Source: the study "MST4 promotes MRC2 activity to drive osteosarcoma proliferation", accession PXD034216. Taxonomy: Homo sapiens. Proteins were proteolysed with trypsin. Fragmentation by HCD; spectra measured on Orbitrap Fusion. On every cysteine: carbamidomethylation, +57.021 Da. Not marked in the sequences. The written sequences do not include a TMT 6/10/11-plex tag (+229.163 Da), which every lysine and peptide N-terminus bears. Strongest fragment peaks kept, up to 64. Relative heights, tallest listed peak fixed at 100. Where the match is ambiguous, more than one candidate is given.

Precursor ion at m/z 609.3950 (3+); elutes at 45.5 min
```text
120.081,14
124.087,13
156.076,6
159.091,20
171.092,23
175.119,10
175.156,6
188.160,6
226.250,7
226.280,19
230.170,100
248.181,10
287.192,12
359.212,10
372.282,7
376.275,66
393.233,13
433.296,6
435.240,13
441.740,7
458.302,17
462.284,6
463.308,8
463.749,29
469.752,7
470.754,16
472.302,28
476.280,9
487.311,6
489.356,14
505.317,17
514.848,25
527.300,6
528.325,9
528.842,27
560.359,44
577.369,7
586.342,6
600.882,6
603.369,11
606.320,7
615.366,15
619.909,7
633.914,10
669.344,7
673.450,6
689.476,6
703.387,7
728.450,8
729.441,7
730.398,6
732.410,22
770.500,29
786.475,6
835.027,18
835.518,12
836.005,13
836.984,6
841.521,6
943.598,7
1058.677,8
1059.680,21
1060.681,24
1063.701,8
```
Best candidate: ELNKLPLPSK
Reliability: 0.99
Modifications: only the fixed ones
Chemical formula: C76[13C]12H151N16[15N]3O21
Calculated mass: 1825.1646 Da
Precursor mass error: -0.8 ppm
Explained intensity: 38%
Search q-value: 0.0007
Observed mass: 1825.163 Da
Residues the ladder does not order: none
Annotation: 376.275 [y1]; 463.308 [y2]; 560.359 [y3]; 673.450 [y4]; 770.500 [y5]; 359.212 [b1]; 472.302 [b2]; 586.342 [b3]; 943.598 [b4]; 528.842 [b5²⁺]; 577.369 [b6²⁺]; 633.914 [b7²⁺]; 433.296 [y6-H2O²⁺]; 230.170 [whole tag]